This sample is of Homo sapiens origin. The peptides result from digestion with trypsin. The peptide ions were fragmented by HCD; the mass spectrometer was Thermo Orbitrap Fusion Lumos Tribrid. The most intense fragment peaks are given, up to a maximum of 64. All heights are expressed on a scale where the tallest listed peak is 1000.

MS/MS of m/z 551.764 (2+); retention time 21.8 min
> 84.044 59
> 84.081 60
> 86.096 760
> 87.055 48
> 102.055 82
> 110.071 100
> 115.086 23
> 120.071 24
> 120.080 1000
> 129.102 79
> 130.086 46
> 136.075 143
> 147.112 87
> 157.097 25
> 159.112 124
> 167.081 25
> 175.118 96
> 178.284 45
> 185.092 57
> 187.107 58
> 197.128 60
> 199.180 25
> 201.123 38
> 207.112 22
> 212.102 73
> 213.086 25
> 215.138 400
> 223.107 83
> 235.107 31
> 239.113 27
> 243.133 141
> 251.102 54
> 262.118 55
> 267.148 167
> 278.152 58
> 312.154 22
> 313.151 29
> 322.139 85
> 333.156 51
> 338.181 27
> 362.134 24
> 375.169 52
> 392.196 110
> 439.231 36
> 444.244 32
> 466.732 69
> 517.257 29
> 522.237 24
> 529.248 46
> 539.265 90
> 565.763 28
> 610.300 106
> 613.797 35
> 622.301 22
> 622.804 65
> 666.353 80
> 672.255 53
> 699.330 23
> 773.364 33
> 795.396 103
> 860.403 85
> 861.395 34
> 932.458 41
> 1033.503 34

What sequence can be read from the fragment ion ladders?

In neutral form, the 2+ precursor at m/z 551.764 has a mass of 1101.513 Da.

The y-ion series, read from the C-terminus, with a start of 19.018 (water plus a proton):
y1 147.112: +128.094 = K
y2 278.152: +131.040 = M
y3 392.196: +114.044 = N
y4 539.265: +147.069 = F
y5 610.300: +71.035 = A
y6 773.364: +163.064 = Y
y7 860.403: +87.039 = S
The gap from the last y ion to the whole peptide (MH+) is 242.12, which corresponds to a gap that fits E + L/I, or N + Q (order open)

These singly charged ions give only part of the sequence: (242.12 Da)SYAFNMK.

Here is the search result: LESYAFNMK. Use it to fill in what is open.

242.12 = LE (calculated 242.127)
Calculated mass 1101.516 Da; observed 1101.513 Da.

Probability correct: 0.99
What each peak is:
120.080 → imm F
86.096 → imm L/I
215.138 → a2
136.075 → imm Y
243.133 → b2
392.196 → y3
610.300 → y5
539.265 → y4
147.112 → y1
322.139 → internal SYA
860.403 → y7
223.107 → internal SY-CO
102.055 → imm E
129.102 → y1-H2O
84.081 → imm K-NH3
84.044 → imm E-H2O
278.152 → y2
262.118 → internal FN
251.102 → internal SY
375.169 → y3-NH3
333.156 → internal AFN
87.055 → imm N
130.086 → y1-NH3
773.364 → y6
235.107 → internal YA
522.237 → y4-NH3
312.154 → b3-H2O
207.112 → internal YA-CO